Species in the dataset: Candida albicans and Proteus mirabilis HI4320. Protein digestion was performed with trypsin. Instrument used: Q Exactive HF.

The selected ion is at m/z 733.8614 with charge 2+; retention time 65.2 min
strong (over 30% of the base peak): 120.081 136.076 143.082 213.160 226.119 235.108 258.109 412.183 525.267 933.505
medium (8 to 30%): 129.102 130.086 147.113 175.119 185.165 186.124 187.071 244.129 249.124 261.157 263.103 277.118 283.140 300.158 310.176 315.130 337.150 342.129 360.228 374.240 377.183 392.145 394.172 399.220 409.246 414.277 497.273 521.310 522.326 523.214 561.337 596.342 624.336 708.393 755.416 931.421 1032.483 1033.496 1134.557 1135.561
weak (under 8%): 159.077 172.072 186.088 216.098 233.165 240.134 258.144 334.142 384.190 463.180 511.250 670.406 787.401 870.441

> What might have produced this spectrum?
{"AADFEPQGEIVYK": "near certain, 99%"}

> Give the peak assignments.
| m/z | ion |
|---|---|
| 120.081 | imm(F) |
| 129.102 | y1-H2O |
| 130.086 | y1-NH3 |
| 136.076 | imm(Y) |
| 143.082 | b2 |
| 147.113 | y1 |
| 258.109 | b3 |
| 283.140 | int(PQG) |
| 300.158 | int(GEI) |
| 310.176 | y2 |
| 315.130 | int(QGE) |
| 334.142 | int(ADF) |
| 392.145 | int(DFE) |
| 409.246 | y3 |
| 412.183 | int(EPQG) |
| 463.180 | int(ADFE) |
| 522.326 | y4 |
| 525.267 | int(PQGEI) |
| 624.336 | int(PQGEIV) |
| 708.393 | y6 |
| 933.505 | y8 |

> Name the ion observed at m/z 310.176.
m/z 310.176: y2, the last 2 residues (YK), charge 1+.